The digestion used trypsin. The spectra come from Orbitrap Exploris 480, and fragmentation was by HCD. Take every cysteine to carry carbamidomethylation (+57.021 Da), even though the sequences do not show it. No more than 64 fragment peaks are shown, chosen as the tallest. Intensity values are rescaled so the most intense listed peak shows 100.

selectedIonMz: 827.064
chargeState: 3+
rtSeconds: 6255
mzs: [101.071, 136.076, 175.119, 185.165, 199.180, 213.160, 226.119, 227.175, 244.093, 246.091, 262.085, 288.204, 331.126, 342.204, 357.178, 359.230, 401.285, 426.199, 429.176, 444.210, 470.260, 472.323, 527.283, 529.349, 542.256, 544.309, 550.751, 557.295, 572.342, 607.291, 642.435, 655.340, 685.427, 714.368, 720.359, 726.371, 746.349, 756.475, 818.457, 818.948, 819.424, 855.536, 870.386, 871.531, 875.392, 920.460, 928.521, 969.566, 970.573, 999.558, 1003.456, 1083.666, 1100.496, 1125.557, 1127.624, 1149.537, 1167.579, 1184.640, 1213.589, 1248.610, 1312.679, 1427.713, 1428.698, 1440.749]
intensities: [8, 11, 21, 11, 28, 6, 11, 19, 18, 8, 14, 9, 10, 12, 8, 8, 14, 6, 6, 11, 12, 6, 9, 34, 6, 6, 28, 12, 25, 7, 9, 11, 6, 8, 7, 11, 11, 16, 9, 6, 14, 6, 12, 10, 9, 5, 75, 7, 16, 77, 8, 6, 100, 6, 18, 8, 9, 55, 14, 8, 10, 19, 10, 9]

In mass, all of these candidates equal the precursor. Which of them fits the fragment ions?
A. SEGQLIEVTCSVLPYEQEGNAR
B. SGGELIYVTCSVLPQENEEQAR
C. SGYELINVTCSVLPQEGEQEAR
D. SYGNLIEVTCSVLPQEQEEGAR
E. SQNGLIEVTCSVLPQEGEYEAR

SGGELIYVTCSVLPQENEEQAR, option B.

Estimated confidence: secure, 99%
Peak annotations: immonium Q 101.071, immonium Y 136.076, y1 175.119, GGE internal 244.093, b4 331.126, GGEL internal 357.178, b5-H2O 426.199, b5 444.210, y9^2 550.751, b6 557.295, y10^2 607.291, b7 720.359, y6 746.349, b8 819.424, y7 875.392, b9 920.460, y8 1003.456, y9 1100.496, b11-H2O 1149.537, y10 1213.589, b12-H2O 1248.610
Likely also present: LLDQGQAGDNIGALIR/2 at m/z 827.45, with b2 227.175, y2 288.204, b3 342.204, y3 401.285, b4 470.260, y4 472.323, b5 527.283, y5 529.349, y6 642.435, b6 655.340, y7 756.475, y9 928.521, y10 999.558, b11 1125.557, y11 1127.624, y12 1184.640